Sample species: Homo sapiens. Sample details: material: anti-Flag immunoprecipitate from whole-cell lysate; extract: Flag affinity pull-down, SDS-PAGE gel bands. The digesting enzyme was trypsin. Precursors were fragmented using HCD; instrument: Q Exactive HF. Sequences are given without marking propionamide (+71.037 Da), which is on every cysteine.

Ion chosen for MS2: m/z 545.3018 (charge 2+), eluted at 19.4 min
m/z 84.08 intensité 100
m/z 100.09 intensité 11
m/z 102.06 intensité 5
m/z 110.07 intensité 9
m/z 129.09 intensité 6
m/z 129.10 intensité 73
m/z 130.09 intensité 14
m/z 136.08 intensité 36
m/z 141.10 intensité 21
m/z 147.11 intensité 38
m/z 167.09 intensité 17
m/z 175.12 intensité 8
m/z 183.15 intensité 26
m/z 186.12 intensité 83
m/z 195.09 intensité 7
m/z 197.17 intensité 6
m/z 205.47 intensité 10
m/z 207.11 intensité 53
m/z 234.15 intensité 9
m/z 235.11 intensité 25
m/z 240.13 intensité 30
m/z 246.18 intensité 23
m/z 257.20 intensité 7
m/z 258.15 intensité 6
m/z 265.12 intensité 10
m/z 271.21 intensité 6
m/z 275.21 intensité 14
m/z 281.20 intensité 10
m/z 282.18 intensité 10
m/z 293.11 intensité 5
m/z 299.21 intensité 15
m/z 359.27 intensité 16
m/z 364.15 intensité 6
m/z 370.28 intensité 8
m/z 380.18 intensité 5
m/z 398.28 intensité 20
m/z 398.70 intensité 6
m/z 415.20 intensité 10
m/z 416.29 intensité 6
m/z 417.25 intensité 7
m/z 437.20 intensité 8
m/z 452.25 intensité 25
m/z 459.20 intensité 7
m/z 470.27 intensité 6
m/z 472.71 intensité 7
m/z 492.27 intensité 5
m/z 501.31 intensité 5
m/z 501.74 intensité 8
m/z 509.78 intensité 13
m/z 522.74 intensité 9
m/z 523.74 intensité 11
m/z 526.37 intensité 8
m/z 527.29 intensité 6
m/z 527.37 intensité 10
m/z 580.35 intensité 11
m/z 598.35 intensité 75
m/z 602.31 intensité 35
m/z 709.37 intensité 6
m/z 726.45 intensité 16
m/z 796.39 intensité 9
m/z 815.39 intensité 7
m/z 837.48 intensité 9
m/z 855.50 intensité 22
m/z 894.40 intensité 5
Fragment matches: 84.08 is immonium K-NH3; 102.06 is immonium E; 129.10 is y1-H2O+; 130.09 is y1-NH3+; 136.08 is immonium Y; 147.11 is y1+; 207.11 is a2+; 235.11 is b2+; 257.20 is y2-H2O+; 275.21 is y2+; 364.15 is b3+; 452.25 is int. EKPP; 501.31 is y4+; 509.78 is y8++; 580.35 is y5-H2O+; 598.35 is y5+; 726.45 is y6+; 815.39 is b7+; 837.48 is y7-H2O+; 855.50 is y7+
Best hit: AYEKPPEKK (99%)
Theoretical neutral mass: 1088.5866 Da
Mass error: +2.2 ppm
Matched intensity: 50%
Order not shown by the fragments: P6-E7